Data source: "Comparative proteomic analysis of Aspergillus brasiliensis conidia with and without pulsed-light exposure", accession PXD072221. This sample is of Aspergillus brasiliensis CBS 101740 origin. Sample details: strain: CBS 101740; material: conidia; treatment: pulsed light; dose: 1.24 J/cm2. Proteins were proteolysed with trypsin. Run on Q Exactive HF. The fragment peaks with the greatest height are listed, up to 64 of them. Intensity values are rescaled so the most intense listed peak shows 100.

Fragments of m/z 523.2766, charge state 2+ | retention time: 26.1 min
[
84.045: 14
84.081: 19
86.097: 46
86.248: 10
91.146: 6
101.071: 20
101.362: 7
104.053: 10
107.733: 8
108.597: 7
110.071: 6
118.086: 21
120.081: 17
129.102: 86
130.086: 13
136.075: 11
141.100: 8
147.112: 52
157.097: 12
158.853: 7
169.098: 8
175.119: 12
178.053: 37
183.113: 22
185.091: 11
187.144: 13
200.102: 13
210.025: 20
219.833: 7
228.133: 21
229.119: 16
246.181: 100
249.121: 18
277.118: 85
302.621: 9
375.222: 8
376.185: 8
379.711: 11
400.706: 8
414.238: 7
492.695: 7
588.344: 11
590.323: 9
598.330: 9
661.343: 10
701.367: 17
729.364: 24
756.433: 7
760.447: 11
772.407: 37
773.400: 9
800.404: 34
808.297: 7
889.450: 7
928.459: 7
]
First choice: GVTRPSMAQV
Match probability: 99%
Formula: C43H76N14O14S
Monoisotopic mass: 1044.5386 Da
Error: +0.0 ppm
Share of listed intensity explained: 33%
Bonds covered: 6 of 9
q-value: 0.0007
Species: Aspergillus brasiliensis
Residues whose order the peaks leave open: G1-V2, T3-R4, P5-S6
Ion assignments:
[
84.045: 14 immonium Q-NH3
84.081: 19 n/a
86.097: 46 n/a
86.248: 10 n/a
91.146: 6 n/a
101.071: 20 immonium Q
101.362: 7 n/a
104.053: 10 immonium M
107.733: 8 n/a
108.597: 7 n/a
110.071: 6 n/a
118.086: 21 y1+
120.081: 17 n/a
129.102: 86 a2+
130.086: 13 n/a
136.075: 11 n/a
141.100: 8 n/a
147.112: 52 n/a
157.097: 12 b2+
158.853: 7 n/a
169.098: 8 n/a
175.119: 12 n/a
178.053: 37 n/a
183.113: 22 n/a
185.091: 11 n/a
187.144: 13 n/a
200.102: 13 n/a
210.025: 20 n/a
219.833: 7 n/a
228.133: 21 y2-H2O+
229.119: 16 y2-NH3+
246.181: 100 n/a
249.121: 18 n/a
277.118: 85 n/a
302.621: 9 n/a
375.222: 8 n/a
376.185: 8 n/a
379.711: 11 n/a
400.706: 8 b8++
414.238: 7 b4+
492.695: 7 n/a
588.344: 11 n/a
590.323: 9 n/a
598.330: 9 b6+
661.343: 10 n/a
701.367: 17 n/a
729.364: 24 b7+
756.433: 7 n/a
760.447: 11 n/a
772.407: 37 a8+
773.400: 9 n/a
800.404: 34 b8+
808.297: 7 n/a
889.450: 7 y8+
928.459: 7 b9+
]